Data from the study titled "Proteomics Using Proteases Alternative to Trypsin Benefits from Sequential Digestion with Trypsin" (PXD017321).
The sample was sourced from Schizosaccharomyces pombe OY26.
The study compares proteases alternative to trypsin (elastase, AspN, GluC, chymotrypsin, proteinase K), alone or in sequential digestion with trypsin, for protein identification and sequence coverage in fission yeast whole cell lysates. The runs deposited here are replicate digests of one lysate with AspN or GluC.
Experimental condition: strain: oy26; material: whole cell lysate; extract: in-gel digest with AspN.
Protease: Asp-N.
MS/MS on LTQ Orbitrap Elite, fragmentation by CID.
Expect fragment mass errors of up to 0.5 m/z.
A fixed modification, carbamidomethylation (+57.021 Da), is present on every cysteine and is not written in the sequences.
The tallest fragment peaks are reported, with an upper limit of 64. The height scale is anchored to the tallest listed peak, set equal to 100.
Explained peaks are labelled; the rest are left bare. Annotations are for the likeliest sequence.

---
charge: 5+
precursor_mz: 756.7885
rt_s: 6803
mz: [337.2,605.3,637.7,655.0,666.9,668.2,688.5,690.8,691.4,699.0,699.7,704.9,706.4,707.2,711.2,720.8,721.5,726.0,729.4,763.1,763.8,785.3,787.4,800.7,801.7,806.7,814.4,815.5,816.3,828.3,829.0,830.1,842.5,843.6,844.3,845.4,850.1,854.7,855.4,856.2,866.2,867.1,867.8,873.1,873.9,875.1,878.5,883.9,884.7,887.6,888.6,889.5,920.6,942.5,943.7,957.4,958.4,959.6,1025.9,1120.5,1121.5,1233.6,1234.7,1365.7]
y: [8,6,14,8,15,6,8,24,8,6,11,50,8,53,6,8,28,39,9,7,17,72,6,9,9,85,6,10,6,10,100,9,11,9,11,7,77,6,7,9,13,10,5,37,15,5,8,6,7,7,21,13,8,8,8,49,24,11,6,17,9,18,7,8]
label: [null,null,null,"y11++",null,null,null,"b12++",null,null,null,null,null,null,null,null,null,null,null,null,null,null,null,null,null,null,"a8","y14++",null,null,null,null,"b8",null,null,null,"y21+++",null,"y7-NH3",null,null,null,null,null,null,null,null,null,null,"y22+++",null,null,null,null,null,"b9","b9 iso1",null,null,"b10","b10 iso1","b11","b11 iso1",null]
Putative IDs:
  DLAGRDLTDYLM[+15.9949]KILMERGYTFSTTAEREIVR	moderate, 75%
  DLAGRDLTDYLMKILM[+15.9949]ERGYTFSTTAEREIVR	very weak, 15%
These differ only in where the modification sits.
From protein: Actin (act1, P10989)
Protein's organism: Schizosaccharomyces pombe
Observed mass: 3778.906 Da